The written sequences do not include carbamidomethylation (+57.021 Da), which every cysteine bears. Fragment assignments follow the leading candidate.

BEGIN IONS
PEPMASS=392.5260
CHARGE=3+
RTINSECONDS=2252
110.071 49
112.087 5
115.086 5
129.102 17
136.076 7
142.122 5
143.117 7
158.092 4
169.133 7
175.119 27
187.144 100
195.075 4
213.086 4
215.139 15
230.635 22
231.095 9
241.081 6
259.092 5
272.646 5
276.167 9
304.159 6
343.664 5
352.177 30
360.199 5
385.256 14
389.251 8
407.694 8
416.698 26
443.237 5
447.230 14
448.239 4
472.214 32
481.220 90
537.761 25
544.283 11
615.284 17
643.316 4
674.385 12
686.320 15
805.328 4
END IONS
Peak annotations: 175.12 = y(1)+; 304.16 = y(2)+; 230.64 = y(3)++; 352.18 = y(6)++; 416.70 = y(7)++; 481.22 = y(8)++; 537.76 = y(9)++; 215.14 = b(2)+; 158.09 = y(1)-NH3+; 443.24 = y(3)-NH3+; 615.28 = y(5)-NH3+; 686.32 = y(6)-NH3+; 343.66 = y(6)-NH3++; 407.69 = y(7)-H2O++; 472.21 = y(8)-H2O++; 187.14 = a(2)+; 231.10 = internal-EE-CO; 241.08 = internal-EE-H2O; 259.09 = internal-EE; 112.09 = imm. R-NH3
First choice: TLEEAGDRER, 99%
Modified residues: none; Molecular formula: C46H78N16O20; Mass error: -1.4 ppm; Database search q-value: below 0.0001; Protein match: AHNAK nucleoprotein 2 (Ahnak2, A0A7N9VR94); Species: Mus musculus; Precursor neutral mass: 1174.556 Da; Residues the ladder does not order: A5-D7

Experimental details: Taxonomy: Mus musculus. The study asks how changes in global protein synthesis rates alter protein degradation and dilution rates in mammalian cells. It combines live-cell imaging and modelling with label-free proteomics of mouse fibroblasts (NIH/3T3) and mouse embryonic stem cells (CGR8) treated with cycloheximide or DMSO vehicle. Cleaved with trypsin. MS instrument: Orbitrap Exploris 480 | fragmentation: HCD.